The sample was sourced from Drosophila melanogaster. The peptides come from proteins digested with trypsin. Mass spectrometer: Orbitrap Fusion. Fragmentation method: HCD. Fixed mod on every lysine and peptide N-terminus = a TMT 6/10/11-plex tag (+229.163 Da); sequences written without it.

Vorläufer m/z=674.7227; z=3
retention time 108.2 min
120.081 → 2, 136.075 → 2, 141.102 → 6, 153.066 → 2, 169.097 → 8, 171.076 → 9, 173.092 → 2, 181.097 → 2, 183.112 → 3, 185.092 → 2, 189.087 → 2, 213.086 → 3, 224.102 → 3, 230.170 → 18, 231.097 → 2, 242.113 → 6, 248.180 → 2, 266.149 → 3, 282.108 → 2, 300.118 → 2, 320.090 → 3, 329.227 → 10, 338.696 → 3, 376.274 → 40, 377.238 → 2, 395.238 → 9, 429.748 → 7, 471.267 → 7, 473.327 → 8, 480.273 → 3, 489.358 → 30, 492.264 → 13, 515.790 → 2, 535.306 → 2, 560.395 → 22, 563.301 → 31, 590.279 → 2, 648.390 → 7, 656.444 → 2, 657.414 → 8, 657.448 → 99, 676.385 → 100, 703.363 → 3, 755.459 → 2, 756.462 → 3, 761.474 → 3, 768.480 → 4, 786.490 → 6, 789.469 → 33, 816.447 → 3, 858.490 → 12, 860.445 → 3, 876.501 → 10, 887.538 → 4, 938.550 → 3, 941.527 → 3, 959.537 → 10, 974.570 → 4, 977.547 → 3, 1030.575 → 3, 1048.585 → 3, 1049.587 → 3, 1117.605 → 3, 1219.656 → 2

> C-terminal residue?
It is lysine (K).

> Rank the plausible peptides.
* FDALISTASTEPALK - very strong

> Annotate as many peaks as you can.
120.081 -> immonium F | 141.102 -> int(PA-CO) | 169.097 -> int(PA) | 171.076 -> int(ST-H2O) | 173.092 -> int(TA) | 189.087 -> int(ST) | 213.086 -> int(TE-H2O) | 230.170 -> tag ion | 231.097 -> int(TE) | 329.227 -> y(4) 2+ | 376.274 -> y(1) | 377.238 -> b(1) | 489.358 -> y(2) | 492.264 -> b(2) | 535.306 -> a(3) | 560.395 -> y(3) | 563.301 -> b(3) | 648.390 -> a(4) | 657.448 -> y(4) | 676.385 -> b(4) | 761.474 -> a(5) | 768.480 -> y(5)-H2O | 786.490 -> y(5) | 789.469 -> b(5) | 858.490 -> b(6)-H2O | 876.501 -> b(6) | 887.538 -> y(6) | 959.537 -> b(7)-H2O | 974.570 -> y(7) | 977.547 -> b(7) | 1030.575 -> b(8)-H2O | 1048.585 -> b(8) | 1049.587 -> b(8) isotope | 1117.605 -> b(9)-H2O

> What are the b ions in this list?
b1, b2, b3, b4, b5, b6, b7 and b8.

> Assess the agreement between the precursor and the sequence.
The theoretical value, m/z 674.7223, yields a relative error of +0.6 ppm.